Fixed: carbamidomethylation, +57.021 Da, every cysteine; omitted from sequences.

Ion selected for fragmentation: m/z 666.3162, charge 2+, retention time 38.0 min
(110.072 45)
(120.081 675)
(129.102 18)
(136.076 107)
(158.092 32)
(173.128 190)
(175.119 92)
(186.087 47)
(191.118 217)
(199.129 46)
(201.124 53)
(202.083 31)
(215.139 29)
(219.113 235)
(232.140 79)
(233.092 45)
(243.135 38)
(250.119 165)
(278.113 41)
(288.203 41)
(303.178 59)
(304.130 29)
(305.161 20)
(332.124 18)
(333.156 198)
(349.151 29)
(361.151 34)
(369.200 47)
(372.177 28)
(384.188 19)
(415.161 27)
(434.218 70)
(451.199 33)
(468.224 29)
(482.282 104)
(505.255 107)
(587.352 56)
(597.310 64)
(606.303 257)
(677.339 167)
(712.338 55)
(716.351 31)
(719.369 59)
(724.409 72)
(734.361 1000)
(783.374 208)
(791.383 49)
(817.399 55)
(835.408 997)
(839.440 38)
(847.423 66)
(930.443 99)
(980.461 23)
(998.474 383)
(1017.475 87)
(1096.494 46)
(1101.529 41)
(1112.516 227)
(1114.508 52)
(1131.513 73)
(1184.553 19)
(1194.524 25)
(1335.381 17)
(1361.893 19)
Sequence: SLNSFADDIHGR
How sure: 90%
Elemental formula: C56H86N18O20 | Intensity explained: 26% | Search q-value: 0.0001 | Residues whose order the peaks leave open: S1-L2
Peak identities: H immonium 110.072; F immonium 120.081; y1-NH3 158.092; a2 173.128; y1 175.119; b2 201.124; y2 232.140; int NSF 349.151; y3 369.200; b4-H2O 384.188; y4 482.282; y5 597.310; y6 712.338; y7 783.374; y8 930.443; y9 1017.475; y10 1131.513
Likely co-fragmented peptide: FANYTGATAMAGR (2+, m/z 665.81): b2 219.113; y3 303.178; b3 333.156; y4 434.218; y5 505.255; y6 606.303; y7 677.339; y8 734.361; y9 835.408; y10 998.474; y11 1112.516

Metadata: Sample source (organism): Schistosoma mansoni. Recorded for this sample: material: esophageal fragment; time: adult, 45 days after mouse infection. Proteolysis was carried out with trypsin.